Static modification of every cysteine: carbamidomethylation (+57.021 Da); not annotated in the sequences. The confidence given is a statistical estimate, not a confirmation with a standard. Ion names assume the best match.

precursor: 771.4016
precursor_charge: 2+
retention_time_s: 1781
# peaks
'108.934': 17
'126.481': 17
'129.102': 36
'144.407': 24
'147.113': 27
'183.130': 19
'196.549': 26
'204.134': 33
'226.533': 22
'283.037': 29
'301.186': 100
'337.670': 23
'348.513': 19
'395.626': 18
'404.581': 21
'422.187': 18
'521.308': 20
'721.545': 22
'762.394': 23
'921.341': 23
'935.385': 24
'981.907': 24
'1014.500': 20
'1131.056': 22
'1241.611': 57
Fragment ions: y1+ 147.113 | y2+ 204.134 | y3+ 301.186 | b11+ 1241.611 | y1-H2O+ 129.102 | parent-H2O++ 762.394
Peptide candidates:
  LEPARPTPSYEPGK (low)

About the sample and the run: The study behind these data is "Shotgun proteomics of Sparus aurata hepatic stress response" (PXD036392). The origin of the sample is Sparus aurata. Conditions of this sample: material: liver; trial: net handling; time: 45 days. The peptides come from proteins digested with trypsin. Acquisition was done on Q Exactive.